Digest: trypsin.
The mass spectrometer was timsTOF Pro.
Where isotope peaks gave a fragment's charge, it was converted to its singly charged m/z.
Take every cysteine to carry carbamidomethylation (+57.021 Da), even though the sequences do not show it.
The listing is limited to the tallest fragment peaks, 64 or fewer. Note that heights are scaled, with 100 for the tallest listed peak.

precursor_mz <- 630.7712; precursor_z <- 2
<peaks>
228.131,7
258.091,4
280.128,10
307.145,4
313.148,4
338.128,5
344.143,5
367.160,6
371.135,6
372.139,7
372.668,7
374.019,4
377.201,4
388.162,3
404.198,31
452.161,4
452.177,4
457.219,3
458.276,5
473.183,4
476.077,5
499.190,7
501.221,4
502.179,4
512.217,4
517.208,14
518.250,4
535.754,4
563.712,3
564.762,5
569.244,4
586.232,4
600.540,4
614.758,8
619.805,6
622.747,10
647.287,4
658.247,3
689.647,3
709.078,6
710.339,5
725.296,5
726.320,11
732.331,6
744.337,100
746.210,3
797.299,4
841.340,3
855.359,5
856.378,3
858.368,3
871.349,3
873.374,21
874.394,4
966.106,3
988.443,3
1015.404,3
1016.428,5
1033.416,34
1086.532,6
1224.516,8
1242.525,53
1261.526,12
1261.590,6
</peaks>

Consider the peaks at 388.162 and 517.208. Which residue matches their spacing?
Here the gap is 129.046, a match for glutamate (E) with its residue mass of 129.043.

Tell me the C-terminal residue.
Lysine, i.e. K.

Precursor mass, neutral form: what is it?
1259.528 Da [(m/z − 1.00728) × 2].

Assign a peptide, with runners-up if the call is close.
QVCEPENPCK
Probability correct: 0.99

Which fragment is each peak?
b_2 228.13
internal PC 258.09
y_2 307.15
b_3-NH3 371.14
y_6²⁺ 372.67
b_3 388.16
y_3 404.20
b_4-H2O 499.19
y_4-NH3 501.22
b_4 517.21
y_5 647.29
b_6-H2O 725.30
y_6-H2O 726.32
y_6 744.34
y_7-H2O 855.36
y_7 873.37
y_8-H2O 1015.40
y_8 1033.42

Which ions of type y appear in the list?
y2, y3, y5, y6, y7 and y8.

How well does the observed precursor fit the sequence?
Calculated m/z: 630.7710; error: +0.3 ppm.

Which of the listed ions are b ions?
b2, b3 and b4.

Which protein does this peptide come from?
Thrombospondin-2 (THBS2, P35442), residues 644 to 653.